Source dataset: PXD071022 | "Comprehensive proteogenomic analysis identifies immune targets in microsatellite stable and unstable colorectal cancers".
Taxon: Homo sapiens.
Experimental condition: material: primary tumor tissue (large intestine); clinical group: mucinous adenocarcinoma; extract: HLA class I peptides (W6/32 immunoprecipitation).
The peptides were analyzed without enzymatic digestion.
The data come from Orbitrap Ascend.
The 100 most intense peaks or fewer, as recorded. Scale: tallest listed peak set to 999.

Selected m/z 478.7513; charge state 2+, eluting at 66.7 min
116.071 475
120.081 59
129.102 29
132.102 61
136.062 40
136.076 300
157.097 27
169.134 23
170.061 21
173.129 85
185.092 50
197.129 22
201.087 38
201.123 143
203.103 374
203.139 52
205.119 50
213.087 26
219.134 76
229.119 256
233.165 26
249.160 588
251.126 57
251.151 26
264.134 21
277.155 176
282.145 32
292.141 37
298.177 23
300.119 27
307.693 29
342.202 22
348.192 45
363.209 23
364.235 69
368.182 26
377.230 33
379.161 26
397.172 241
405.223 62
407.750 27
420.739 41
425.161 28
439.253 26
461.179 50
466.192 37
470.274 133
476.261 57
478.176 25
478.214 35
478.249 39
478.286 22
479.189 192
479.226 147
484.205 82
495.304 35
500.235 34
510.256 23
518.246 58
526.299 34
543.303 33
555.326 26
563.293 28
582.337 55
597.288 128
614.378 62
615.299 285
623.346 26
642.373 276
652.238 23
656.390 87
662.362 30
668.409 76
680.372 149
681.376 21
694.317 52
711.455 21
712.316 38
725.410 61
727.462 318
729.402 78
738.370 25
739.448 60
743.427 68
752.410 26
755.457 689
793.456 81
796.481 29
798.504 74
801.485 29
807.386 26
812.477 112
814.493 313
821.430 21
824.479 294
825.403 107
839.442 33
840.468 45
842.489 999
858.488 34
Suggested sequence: VEIPPSDSI, fairly high, 90%
Modified residues: none
Elemental formula: C42H69N9O16
Precursor mass error: +1.9 ppm
Backbone bonds with an ion: 6 of 8
Protein's organism: Homo sapiens
Peak assignments:
132.102,y1
201.123,a2
219.134,y2
229.119,b2
342.202,b3
439.253,b4
500.235,y5-H2O
518.246,y5
597.288,y6-H2O
615.299,y6
623.346,b6
738.370,b7
807.386,b8-H2O
825.403,b8